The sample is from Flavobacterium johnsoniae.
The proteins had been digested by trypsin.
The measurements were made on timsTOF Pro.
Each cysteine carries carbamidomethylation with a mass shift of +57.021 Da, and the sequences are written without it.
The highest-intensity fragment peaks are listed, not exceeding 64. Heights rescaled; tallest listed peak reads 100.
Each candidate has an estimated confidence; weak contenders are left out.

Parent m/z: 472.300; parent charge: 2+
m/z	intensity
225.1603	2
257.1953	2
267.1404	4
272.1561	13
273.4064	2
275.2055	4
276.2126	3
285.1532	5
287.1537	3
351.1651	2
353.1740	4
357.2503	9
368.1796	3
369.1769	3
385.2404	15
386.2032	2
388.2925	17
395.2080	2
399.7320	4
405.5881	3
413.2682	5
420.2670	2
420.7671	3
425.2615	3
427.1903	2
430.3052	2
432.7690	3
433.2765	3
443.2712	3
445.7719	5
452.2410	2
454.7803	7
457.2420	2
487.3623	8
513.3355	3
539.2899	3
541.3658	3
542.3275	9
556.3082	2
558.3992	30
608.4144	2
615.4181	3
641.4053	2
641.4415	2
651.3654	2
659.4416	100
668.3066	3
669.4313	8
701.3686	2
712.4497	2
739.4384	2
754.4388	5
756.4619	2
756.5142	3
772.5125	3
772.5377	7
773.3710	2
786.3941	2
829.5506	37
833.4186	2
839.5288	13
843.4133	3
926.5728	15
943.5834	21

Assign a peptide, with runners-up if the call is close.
{"NGITAVLKK": 0.99}

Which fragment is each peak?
{"275.21": "y2", "388.29": "y3", "487.36": "y4", "558.40": "y5", "659.44": "y6", "772.54": "y7", "829.55": "y8", "285.15": "b3", "386.20": "b4", "457.24": "b5", "556.31": "b6", "257.20": "y2-H2O", "541.37": "y5-NH3", "641.44": "y6-H2O", "267.14": "b3-H2O", "369.18": "b4-NH3", "539.29": "b6-NH3"}

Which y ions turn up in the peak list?
y2, y3, y4, y5, y6, y7 and y8.

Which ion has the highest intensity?
The peak at m/z 659.4416 comes from y6, that is, the last 6 residues (TAVLKK), charge 1+.